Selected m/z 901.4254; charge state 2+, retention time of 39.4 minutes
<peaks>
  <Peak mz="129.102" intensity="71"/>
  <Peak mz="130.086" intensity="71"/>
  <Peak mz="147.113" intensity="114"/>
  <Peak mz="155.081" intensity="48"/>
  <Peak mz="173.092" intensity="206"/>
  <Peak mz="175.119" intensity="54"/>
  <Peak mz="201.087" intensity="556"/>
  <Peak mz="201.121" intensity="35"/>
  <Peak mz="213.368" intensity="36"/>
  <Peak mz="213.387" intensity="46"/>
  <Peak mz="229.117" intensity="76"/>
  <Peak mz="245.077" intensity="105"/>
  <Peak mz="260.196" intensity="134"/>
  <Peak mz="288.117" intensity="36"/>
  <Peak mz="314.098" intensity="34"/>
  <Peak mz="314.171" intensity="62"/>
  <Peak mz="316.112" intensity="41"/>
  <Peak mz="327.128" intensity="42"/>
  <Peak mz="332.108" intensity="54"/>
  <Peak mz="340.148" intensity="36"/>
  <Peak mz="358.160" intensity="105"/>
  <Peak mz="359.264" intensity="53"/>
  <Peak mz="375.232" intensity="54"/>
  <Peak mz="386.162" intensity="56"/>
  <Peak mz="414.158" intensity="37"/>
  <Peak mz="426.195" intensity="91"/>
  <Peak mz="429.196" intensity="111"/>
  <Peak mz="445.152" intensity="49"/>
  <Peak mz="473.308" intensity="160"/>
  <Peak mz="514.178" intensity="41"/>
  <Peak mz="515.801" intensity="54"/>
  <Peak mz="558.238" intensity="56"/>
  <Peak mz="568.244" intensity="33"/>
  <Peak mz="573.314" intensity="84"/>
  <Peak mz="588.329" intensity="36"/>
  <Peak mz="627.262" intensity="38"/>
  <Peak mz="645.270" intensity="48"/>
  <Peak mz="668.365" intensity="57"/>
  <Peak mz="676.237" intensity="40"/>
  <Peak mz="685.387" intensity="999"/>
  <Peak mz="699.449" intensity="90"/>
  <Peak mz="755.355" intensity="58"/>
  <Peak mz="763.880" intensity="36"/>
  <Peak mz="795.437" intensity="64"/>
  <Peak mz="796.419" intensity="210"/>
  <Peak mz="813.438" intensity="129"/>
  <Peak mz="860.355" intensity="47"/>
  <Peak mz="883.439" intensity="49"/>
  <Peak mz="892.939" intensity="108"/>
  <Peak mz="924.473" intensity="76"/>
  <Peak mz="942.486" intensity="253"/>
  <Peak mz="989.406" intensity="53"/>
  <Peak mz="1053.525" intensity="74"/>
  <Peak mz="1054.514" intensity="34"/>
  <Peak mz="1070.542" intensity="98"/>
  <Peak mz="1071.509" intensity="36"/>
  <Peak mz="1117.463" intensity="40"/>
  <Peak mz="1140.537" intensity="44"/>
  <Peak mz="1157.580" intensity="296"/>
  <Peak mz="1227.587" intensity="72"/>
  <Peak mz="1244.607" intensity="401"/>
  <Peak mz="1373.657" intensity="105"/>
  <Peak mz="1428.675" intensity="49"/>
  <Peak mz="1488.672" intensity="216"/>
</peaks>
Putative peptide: AEIDESSQEQPDNVLK
Confidence: 99%
Calculated monoisotopic mass: 1800.8378 Da; Mass error: -0.8 ppm; Precursor neutral mass: 1800.836 Da
Fragment assignments: y6 at 685.387 | b2 at 201.087 | y11 at 1244.607 | y10 at 1157.580 | y8 at 942.486 | y13 at 1488.672 | y7-NH3 at 796.419 | a2 at 173.092 | y4 at 473.308 | y2 at 260.196 | y7 at 813.438 | y1 at 147.113 | b4 at 429.196 | int(DE) at 245.077 | int(EID) at 358.160 | y12 at 1373.657 | y9 at 1070.542 | int(PDNV) at 426.195 | y8-H2O at 924.473 | int(ID) at 229.117 | y9-NH3 at 1053.525 | y11-NH3 at 1227.587 | y1-H2O at 129.102 | y1-NH3 at 130.086 | y7-H2O at 795.437 | b3 at 314.171 | y6-NH3 at 668.365 | b5 at 558.238 | int(DES) at 332.108 | b9 at 989.406 | y3 at 359.264 | b6 at 645.270 | b8 at 860.355 | int(PDN) at 327.128 | b10 at 1117.463 | b6-H2O at 627.262 | y5 at 588.329 | int(EID-H2O) at 340.148 | int(DES-H2O) at 314.098

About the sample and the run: The sample derives from Maribacter sp. MAR_2009_72. The peptides come from proteins digested with trypsin. Instrument: Q Exactive HF; fragmentation: HCD.